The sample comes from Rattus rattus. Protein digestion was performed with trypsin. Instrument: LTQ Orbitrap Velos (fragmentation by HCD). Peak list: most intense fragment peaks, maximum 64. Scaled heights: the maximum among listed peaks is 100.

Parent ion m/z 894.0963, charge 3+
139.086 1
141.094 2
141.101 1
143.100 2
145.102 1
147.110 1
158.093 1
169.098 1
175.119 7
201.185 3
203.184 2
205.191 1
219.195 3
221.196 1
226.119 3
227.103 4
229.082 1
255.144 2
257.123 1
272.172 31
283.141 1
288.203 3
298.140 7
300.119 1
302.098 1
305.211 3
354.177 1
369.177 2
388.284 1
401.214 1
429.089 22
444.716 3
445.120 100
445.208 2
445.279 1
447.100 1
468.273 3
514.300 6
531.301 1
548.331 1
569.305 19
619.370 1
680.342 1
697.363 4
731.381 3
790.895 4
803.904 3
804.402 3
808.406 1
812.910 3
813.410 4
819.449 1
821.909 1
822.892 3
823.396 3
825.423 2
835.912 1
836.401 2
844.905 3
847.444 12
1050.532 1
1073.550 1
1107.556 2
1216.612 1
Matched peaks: 175.119 -> y1, 272.172 -> y2, 401.214 -> y3, 569.305 -> y5, 697.363 -> y6, 825.423 -> y7, 1050.532 -> y9, 1107.556 -> y10, 229.082 -> b2, 300.119 -> b3, 847.444 -> b5, 1073.550 -> b7, 158.093 -> y1-NH3, 255.144 -> y2-NH3, 680.342 -> y6-NH3, 819.449 -> a5, 283.141 -> int. GPQ, 298.140 -> int. PEA, 302.098 -> int. DAD, 354.177 -> int. PQQ, 369.177 -> int. PEAA, 619.370 -> int. ADK(itraq8), 305.211 -> tag ion
Proposed sequence: (ac)-ADADK(itraq8)PEAAAGDDGPQQQPAEPR
Confidence: 0.99
Modifications: acetylation on the N-terminus and an iTRAQ 8-plex tag on K5 | Chemical formula: C104[13C]7H174N33[15N]O43 | Monoisotopic mass: 2679.2679 Da | Share of listed intensity explained: 34% | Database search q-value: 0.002